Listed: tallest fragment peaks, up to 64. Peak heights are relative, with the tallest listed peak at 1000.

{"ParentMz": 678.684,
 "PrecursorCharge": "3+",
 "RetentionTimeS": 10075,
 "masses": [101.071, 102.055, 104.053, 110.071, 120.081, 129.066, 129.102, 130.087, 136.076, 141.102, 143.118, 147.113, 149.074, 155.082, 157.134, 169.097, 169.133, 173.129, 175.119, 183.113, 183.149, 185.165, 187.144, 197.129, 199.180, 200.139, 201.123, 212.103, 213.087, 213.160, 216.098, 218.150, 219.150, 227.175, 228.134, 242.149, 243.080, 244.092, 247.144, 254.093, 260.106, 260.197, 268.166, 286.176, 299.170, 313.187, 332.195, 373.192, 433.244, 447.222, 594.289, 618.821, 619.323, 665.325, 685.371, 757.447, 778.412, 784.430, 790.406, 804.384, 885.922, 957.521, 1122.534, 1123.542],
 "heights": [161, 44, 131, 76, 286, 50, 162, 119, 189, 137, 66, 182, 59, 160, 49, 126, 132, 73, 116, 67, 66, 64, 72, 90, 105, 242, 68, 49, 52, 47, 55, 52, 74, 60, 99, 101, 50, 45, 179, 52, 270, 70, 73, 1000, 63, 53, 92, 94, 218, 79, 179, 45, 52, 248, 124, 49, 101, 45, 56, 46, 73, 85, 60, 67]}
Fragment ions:
- 147.113: y1
- 218.150: y2
- 332.195: y3
- 447.222: y4
- 594.289: y5
- 665.325: y6
- 778.412: y7
- 1122.534: y10
- 260.106: b2
- 373.192: b3
- 685.371: b6
- 784.430: b7
- 129.102: y1-H2O
- 130.087: y1-NH3
- 200.139: y2-H2O
- 201.123: y2-NH3
- 243.080: b2-NH3
- 299.170: int(QAV)
- 313.187: int(LQA)
- 101.071: immonium Q
- 102.055: immonium E
- 104.053: immonium M
- 120.081: immonium F
- 1123.542: y10 iso1
Match: MQILQAVQTNELAFDNAK [99%]
Calculated monoisotopic mass: 2033.0252 Da; Matched intensity: 41%; Protein: Serine/threonine-protein kinase N2 (PKN2, Q16513); Residues: 192-209; Neutral mass: 2033.030 Da; Stretches of unproven order: M1-Q2, L4-A6, T9-E11

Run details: The sample was obtained from Homo sapiens. Experimental condition: method: Q Exactive, LC-MS/MS. Digestion protease: trypsin. Fragmentation method: HCD.